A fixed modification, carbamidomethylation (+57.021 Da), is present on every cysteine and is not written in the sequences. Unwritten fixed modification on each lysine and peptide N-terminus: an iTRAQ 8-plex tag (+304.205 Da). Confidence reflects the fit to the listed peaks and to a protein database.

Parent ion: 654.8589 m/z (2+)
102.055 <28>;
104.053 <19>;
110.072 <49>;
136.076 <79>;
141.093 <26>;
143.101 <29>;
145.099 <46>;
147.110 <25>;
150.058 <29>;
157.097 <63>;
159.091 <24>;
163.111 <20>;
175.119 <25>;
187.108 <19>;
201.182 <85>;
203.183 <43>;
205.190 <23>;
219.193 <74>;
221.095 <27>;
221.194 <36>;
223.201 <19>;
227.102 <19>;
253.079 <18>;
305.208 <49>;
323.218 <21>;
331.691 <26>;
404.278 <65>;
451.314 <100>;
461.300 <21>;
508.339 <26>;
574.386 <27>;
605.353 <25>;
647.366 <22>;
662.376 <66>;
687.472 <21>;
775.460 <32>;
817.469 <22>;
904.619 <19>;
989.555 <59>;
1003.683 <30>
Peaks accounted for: b4 = 662.376; b7 = 989.555; b5 = 775.460; y1 = 150.058; y2 = 221.095; b3 = 605.353; Imm-M = 104.053
ID: TAQGIVDVAM
Conf.: 99%
Modifications: only the fixed ones; Formula: C49[13C]7H97N14[15N]O18S; Calculated monoisotopic mass: 1307.7062 Da; Error: -2.2 ppm; Explained intensity: 18%; Backbone bonds with an ion: 6 of 9; Observed mass: 1307.703 Da; Stretches of unproven order: T1-Q3, V6-D7

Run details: The sample was prepared from Penaeus vannamei. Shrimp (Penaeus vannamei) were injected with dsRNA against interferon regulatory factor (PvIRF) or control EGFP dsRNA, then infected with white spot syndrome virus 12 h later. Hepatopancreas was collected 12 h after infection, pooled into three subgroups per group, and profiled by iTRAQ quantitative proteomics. Recorded for this sample: material: hepatopancreas; treatment: white spot syndrome virus infection; time: 12 h post infection. Cleaved with trypsin. Note that the instrument was Q Exactive HF.